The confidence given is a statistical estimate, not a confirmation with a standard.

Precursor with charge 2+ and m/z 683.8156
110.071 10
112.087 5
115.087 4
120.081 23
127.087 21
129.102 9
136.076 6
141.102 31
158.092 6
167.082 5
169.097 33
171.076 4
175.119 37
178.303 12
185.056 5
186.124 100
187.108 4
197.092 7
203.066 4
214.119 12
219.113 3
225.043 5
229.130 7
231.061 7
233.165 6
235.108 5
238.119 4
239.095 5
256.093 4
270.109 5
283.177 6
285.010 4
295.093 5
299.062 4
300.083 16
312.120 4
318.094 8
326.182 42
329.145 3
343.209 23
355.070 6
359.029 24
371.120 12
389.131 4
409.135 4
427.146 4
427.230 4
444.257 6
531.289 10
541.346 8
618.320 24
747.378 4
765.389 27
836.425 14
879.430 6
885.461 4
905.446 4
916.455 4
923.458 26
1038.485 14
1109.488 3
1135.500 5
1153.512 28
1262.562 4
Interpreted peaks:
y1 175.119
y3 343.209
y4 444.257
y5 531.289
y6 618.320
y7 765.389
y8 836.425
y9 923.458
y10 1038.485
y11 1153.512
b2 214.119
b3 329.145
y1-NH3 158.092
y2-NH3 229.130
y3-NH3 326.182
y4-NH3 427.230
y7-H2O 747.378
y9-H2O 905.446
y11-H2O 1135.500
b2-NH3 197.092
b3-NH3 312.120
b4-NH3 427.146
a2 186.124
internal PA-CO 141.102
internal PA 169.097
internal DS-H2O 185.056
internal DS 203.066
internal AF 219.113
internal DD 231.061
internal FS 235.108
internal DDS-H2O 300.083
internal DDS 318.094
internal DDSA 389.131
imm R-NH3 112.087
imm F 120.081
Peptide: NVDDSAFSSTPAR (confidence 0.99)
PTMs: none
Explained intensity: 74%
Protein: Hemocytin (O3P69_017069, A0AAW0TU39)
Position in protein: 3312-3324
Taxon: Scylla paramamosain

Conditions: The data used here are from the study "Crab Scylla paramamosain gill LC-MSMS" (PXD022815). Sample source (organism): Scylla paramamosain. Protein cleavage by trypsin. Recorded with HCD fragmentation (instrument: Orbitrap Fusion Lumos).